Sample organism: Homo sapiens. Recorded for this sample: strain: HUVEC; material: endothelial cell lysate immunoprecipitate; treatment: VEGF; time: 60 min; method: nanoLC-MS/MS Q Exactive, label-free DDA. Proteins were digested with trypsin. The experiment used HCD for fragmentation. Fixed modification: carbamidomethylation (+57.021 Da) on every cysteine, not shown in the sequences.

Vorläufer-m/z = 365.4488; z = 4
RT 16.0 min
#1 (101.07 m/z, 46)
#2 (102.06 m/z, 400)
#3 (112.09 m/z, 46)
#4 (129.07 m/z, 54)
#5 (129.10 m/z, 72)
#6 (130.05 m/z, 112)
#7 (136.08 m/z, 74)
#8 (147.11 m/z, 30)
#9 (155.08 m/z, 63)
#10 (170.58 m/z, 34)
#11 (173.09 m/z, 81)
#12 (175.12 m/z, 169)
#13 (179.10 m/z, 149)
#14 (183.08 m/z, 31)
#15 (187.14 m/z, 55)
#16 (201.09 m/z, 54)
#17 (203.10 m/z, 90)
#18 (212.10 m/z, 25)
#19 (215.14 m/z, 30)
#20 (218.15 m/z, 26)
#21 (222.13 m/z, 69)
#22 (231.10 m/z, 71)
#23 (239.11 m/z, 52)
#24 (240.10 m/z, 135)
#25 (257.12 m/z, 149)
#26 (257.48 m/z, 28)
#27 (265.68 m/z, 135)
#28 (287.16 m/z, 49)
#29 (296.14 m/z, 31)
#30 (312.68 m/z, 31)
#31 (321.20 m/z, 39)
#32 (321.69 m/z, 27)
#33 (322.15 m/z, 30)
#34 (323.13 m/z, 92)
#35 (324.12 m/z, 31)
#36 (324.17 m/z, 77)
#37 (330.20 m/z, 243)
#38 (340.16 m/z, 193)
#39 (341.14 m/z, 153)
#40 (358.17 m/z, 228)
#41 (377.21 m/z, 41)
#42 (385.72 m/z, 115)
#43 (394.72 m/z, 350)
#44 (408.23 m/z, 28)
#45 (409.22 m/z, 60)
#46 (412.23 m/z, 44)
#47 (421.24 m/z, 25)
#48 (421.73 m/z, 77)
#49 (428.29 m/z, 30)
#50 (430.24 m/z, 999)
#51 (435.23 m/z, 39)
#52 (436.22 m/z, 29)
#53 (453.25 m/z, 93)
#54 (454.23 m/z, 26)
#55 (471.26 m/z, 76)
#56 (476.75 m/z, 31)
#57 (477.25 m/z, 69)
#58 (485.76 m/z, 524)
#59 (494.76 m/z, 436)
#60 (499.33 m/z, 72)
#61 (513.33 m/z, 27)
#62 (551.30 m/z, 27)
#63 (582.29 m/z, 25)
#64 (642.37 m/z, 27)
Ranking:
  QQTLEAEEAKRR [99%]
Precursor mass error: +5.1 ppm; Matched intensity: 76%; Cleavages seen: 8 of 11; Protein match: Drebrin (DBN1, Q16643); Protein positions: 239-250; Neutral mass: 1457.766 Da; Order not fixed by the main ion series: A9-R11
Ions assigned:
- y7(2+), 430.24
- y8-H2O(2+), 485.76
- y8(2+), 494.76
- Imm-E, 102.06
- y6(2+), 394.72
- y5(2+), 330.20
- b3, 358.17
- b3-H2O, 340.16
- y1, 175.12
- b3-NH3, 341.14
- b2, 257.12
- y4(2+), 265.68
- b2-NH3, 240.10
- y6-H2O(2+), 385.72
- b4-H2O, 453.25
- int(EA-CO), 173.09
- y7-NH3(2+), 421.73
- b4, 471.26
- int(TL-CO), 187.14
- int(EA), 201.09
- b2-H2O, 239.11
- y7(3+), 287.16
- a1, 101.07
- Imm-R-NH3, 112.09
- y5-H2O(2+), 321.20
- int(EA-H2O), 183.08
- int(TL), 215.14
- y9(2+), 551.30
- y4-NH3, 513.33
- y5-NH3, 642.37
- y5-NH3(2+), 321.69
- b4-NH3, 454.23
- b5-H2O, 582.29
- y7-H2O(2+), 421.24